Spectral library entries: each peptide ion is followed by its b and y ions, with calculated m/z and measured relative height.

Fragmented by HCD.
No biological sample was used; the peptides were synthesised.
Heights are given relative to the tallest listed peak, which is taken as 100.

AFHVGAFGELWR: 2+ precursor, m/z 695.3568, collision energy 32
175.119[10] "y(1)"|356.172[73] "b(3)"|361.198[2] "y(2)"|455.240[9] "b(4)"|474.282[5] "y(3)"|
512.262[4] "b(5)"|583.299[4] "b(6)"|586.304[27] "y(10)++"|603.325[1] "y(4)"|659.838[2] "y(11)++"|
660.346[9] "y(5)"|807.415[10] "y(6)"|878.452[9] "y(7)"|916.431[1] "b(9)"|935.473[100] "y(8)"|
1034.542[52] "y(9)"|1171.601[5] "y(10)"

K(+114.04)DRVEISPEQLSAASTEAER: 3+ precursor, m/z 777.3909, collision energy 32
175.119[12] "y(1)"|375.199[7] "y(3)"|471.754[11] "b(7)++"|520.280[12] "b(8)++"|584.801[11] "b(9)++"|
605.289[15] "y(5)"|648.831[22] "b(10)++"|692.321[36] "y(6)"|705.373[10] "b(11)++"|742.384[14] "b(5)"|
763.358[53] "y(7)"|834.395[45] "y(8)"|855.468[18] "b(6)"|921.427[100] "y(9)"|942.500[67] "b(7)"|
1034.511[32] "y(10)"|1162.570[11] "y(11)"|1168.596[25] "b(9)"|1296.654[14] "b(10)"

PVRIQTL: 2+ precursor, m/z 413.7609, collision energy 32
132.102[57] "y(1)"|197.128[11] "b(2)"|233.150[46] "y(2)"|233.660[7] "b(4)++"|297.690[85] "b(5)++"|
348.214[21] "b(6)++"|353.230[49] "b(3)"|466.314[27] "b(4)"|594.372[100] "b(5)"|630.393[74] "y(5)"|
695.420[38] "b(6)"|729.462[95] "y(6)"

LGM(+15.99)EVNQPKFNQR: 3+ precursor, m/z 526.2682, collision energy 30
171.113[15] "b(2)"|175.119[4] "y(1)"|303.178[2] "y(2)"|318.148[4] "b(3)"|395.222[9] "y(6)++"|
417.220[8] "y(3)"|447.191[2] "b(4)"|459.251[3] "y(7)++"|516.273[23] "y(8)++"|546.259[1] "b(5)"|
564.289[18] "y(4)"|565.807[31] "y(9)++"|630.328[62] "y(10)++"|703.846[32] "y(11)++"|732.357[100] "y(12)++"|
789.437[49] "y(6)"|917.495[6] "y(7)"|1031.538[14] "y(8)"|1130.607[1] "y(9)"

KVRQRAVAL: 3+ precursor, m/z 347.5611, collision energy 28
132.102[62] "y(1)"|203.139[13] "y(2)"|265.176[24] "y(5)++"|334.719[6] "b(5)++"|370.238[16] "b(6)++"|
407.256[10] "y(7)++"|419.772[46] "b(7)++"|455.291[100] "b(8)++"|456.791[71] "y(8)++"|512.330[3] "b(4)"|
657.404[1] "y(6)"

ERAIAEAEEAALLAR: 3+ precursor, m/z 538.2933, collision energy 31
175.119[18] "y(1)"|236.666[4] "y(4)++"|246.156[31] "y(2)"|272.184[2] "y(5)++"|286.151[2] "b(2)"|
307.703[2] "y(6)++"|335.680[5] "b(6)++"|359.240[65] "y(3)"|371.198[10] "b(7)++"|435.719[14] "b(8)++"|
470.272[14] "b(4)"|472.324[71] "y(4)"|500.241[20] "b(9)++"|535.759[11] "b(10)++"|541.309[24] "b(5)"|
543.361[100] "y(5)"|571.278[2] "b(11)++"|614.398[80] "y(6)"|670.352[66] "b(6)"|741.389[60] "b(7)"|
743.441[50] "y(7)"|870.432[48] "b(8)"|872.484[14] "y(8)"|943.521[4] "y(9)"|999.474[18] "b(9)"|
1070.511[4] "b(10)"|1141.548[7] "b(11)"|1254.632[1] "b(12)"

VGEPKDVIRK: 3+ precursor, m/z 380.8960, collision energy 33
147.113[6] "y(1)"|157.097[9] "b(2)"|258.187[3] "y(4)++"|286.140[1] "b(3)"|303.214[5] "y(2)"|
315.700[2] "y(5)++"|379.748[16] "y(6)++"|416.298[13] "y(3)"|428.274[100] "y(7)++"|515.366[28] "y(4)"|
521.306[21] "y(9)++"|626.314[2] "b(6)"|630.393[97] "y(5)"|758.488[37] "y(6)"|855.541[36] "y(7)"

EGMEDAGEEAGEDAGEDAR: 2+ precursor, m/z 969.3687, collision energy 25
175.119[5] "y(1)"|246.156[28] "y(2)"|318.112[5] "b(3)"|361.183[13] "y(3)"|447.154[8] "b(4)"|
547.247[35] "y(5)"|562.181[17] "b(5)"|618.284[19] "y(6)"|633.218[22] "b(6)"|690.240[5] "b(7)"|
733.311[35] "y(7)"|810.816[20] "y(16)++"|819.283[17] "b(8)"|862.354[8] "y(8)"|876.337[6] "y(17)++"|
919.375[98] "y(9)"|948.325[23] "b(9)"|990.412[71] "y(10)"|1019.362[22] "b(10)"|1119.455[71] "y(11)"|
1205.426[7] "b(12)"|1248.497[21] "y(12)"|1305.519[100] "y(13)"|1376.556[42] "y(14)"|1491.583[30] "y(15)"|
1620.626[5] "y(16)"

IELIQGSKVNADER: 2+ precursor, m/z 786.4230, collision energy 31
175.119[13] "y(1)"|243.134[100] "b(2)"|304.162[90] "y(2)"|356.218[90] "b(3)"|419.188[4] "y(3)"|
469.302[12] "b(4)"|488.246[3] "y(9)++"|490.226[3] "y(4)"|552.276[16] "y(10)++"|597.361[3] "b(5)"|
604.269[18] "y(5)"|608.818[24] "y(11)++"|665.360[34] "y(12)++"|703.337[21] "y(6)"|729.881[15] "y(13)++"|
831.432[10] "y(7)"|918.464[18] "y(8)"|968.578[6] "b(9)"|975.485[82] "y(9)"|1103.544[62] "y(10)"|
1216.628[19] "y(11)"|1268.684[13] "b(12)"|1329.712[9] "y(12)"